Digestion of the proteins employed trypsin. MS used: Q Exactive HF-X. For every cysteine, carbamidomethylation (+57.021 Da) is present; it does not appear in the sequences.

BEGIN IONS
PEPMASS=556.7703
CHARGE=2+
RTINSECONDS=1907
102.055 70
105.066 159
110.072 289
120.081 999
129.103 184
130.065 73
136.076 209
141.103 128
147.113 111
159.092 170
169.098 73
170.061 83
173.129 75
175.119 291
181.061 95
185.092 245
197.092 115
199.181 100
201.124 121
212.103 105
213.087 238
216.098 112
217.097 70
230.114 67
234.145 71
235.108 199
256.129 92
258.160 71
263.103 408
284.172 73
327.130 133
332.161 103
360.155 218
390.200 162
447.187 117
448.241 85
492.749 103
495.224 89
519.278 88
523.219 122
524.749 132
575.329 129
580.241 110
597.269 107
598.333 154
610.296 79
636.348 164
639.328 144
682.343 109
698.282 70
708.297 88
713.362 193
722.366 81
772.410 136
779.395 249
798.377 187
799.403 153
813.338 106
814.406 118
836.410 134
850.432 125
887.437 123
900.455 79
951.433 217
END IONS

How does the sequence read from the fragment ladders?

The neutral mass calculated from the precursor m/z 556.7703 and charge 2+ is 1111.526 Da.

y ladder, starting at 19.018 for water plus a proton, read from the C-terminus:
y1 147.113: +128.095 = K
y2 234.145: +87.032 = S
y4 448.241: +214.096 = possibly D + V (order not shown)
y5 519.278: +71.037 = A
y6 682.343: +163.065 = Y
y7 779.395: +97.052 = P
y8 850.432: +71.037 = A
Spacing between the final y ion and MH+: 262.10 = possibly D + F (order not shown)

Result: <gap 262.10>APYA<gap 214.096>SK, incomplete where a mass is shown.

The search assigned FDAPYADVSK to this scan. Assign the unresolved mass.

The gap of 262.10 is FD, calculated 262.095.
The gap of 214.096 is DV, calculated 214.095.
Calculated mass 1111.519 Da; observed 1111.526 Da.

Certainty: 90%
Peak annotations: 120.081: imm(F); 129.103: y1-H2O; 136.076: imm(Y); 147.113: y1; 234.145: y2; 235.108: a2; 263.103: b2; 332.161: internal APY; 390.200: y7(2+); 447.187: internal DAPY; 448.241: y4; 519.278: y5; 682.343: y6; 779.395: y7; 850.432: y8